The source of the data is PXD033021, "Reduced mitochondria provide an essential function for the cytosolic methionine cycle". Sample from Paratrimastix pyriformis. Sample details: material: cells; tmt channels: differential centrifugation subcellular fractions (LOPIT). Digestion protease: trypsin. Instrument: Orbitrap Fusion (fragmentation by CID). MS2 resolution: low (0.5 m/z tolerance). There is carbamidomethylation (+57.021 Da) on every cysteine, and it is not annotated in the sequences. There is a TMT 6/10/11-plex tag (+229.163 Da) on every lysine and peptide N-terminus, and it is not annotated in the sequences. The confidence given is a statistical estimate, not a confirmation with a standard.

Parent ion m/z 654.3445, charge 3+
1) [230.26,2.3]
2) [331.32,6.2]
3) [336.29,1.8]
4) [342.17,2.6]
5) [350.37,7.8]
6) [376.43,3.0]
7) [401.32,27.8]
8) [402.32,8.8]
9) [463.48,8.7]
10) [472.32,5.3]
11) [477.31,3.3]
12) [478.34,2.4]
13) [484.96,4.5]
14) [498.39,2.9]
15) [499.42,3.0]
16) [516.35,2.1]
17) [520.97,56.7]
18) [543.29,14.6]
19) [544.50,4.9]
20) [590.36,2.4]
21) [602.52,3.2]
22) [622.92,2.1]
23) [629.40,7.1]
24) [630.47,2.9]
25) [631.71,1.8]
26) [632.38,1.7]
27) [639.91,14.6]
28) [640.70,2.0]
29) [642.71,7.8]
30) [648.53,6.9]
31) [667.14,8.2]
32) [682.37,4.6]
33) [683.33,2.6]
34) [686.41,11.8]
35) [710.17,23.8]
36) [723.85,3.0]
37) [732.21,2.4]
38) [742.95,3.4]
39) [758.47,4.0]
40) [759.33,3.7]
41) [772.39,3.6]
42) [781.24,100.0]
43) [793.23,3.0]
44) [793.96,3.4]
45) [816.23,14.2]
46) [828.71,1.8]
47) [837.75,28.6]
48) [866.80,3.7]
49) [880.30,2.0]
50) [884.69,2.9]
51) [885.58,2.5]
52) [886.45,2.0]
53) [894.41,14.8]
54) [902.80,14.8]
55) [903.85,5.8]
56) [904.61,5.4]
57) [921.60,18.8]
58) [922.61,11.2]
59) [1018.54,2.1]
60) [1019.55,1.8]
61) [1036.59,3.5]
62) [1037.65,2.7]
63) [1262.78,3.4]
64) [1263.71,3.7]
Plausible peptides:
1. TPDRPEDYELDLIR (secure)
Mods: only the fixed ones
Precursor mass error: +0.6 ppm
Intensity explained: 72%
Bonds covered: 11 of 13
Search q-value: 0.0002
Taxon: Paratrimastix pyriformis
Observed mass: 1960.012 Da
Order not fixed by the main ion series: P2-D3, P5-E6
Assignments: {"781.24": "b11++", "520.97": "b7++", "837.75": "b12++", "401.32": "y3", "710.17": "y11++", "921.60": "y7", "894.41": "b13++", "543.29": "b3", "816.23": "y13++", "922.61": "y7 isotope", "402.32": "y3 isotope", "463.48": "b6++", "667.14": "b9++", "350.37": "b4++", "629.40": "y5", "331.32": "b1", "682.37": "b4-NH3", "758.47": "y6", "1036.59": "y8", "1262.78": "y10", "602.52": "b8++", "630.47": "y5 isotope", "498.39": "y4-H2O", "1037.65": "y8 isotope", "683.33": "b4-NH3 isotope", "516.35": "y4", "1018.54": "y8-H2O"}